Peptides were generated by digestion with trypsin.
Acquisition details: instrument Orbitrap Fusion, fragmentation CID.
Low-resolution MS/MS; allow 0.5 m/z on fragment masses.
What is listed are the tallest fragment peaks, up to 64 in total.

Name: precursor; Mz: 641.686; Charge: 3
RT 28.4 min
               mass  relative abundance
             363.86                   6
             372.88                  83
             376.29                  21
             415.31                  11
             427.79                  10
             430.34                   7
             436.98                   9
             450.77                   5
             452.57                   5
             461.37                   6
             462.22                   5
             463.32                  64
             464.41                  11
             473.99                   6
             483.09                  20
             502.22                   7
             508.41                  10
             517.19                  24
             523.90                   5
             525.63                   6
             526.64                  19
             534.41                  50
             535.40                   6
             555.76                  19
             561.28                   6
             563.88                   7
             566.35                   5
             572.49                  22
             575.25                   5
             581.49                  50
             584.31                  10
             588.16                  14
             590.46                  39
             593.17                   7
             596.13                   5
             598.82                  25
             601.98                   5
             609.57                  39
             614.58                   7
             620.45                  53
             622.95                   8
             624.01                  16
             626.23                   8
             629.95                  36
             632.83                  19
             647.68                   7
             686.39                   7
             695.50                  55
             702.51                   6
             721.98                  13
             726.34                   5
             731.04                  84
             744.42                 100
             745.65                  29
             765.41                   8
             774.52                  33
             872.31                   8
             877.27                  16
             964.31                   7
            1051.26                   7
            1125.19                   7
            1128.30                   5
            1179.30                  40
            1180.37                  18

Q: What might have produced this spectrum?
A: [Acetyl]-SESSSK[TMT6plex]SSQPLASK[TMT6plex]
P(correct): 0.99

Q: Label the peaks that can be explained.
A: [(372.88, "y5++"), (376.29, "y1"), (436.98, "y6++"), (463.32, "y2"), (464.41, "y2 iso1"), (483.09, "b7++"), (502.22, "b5-H2O"), (517.19, "b8-H2O++ or y3-NH3"), (523.90, "y8++"), (526.64, "b8++ or y11+++"), (534.41, "y3"), (535.40, "y3 iso1"), (555.76, "y12+++"), (581.49, "b9-H2O++"), (590.46, "b9++"), (598.82, "y13+++"), (629.95, "b10-H2O++"), (695.50, "b11++"), (702.51, "y9++"), (721.98, "b12-H2O++"), (731.04, "b12++"), (744.42, "y5"), (765.41, "b13-H2O++"), (774.52, "b13++"), (877.27, "b6"), (964.31, "b7"), (1179.30, "b9"), (1180.37, "b9 iso1")]

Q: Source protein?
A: High mobility group protein HMG-I/HMG-Y (HMGA1, P17096), residues 2 to 15.

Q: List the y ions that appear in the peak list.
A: y1, y2, y3, y5, y6, y8, y9, y12 and y13.

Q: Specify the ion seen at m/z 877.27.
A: Ion b6 is the peak at m/z 877.27: the first 6 residues (SESSSK), charge 1+.

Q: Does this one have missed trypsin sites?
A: Missed cleavages: 1; C-terminal to K6.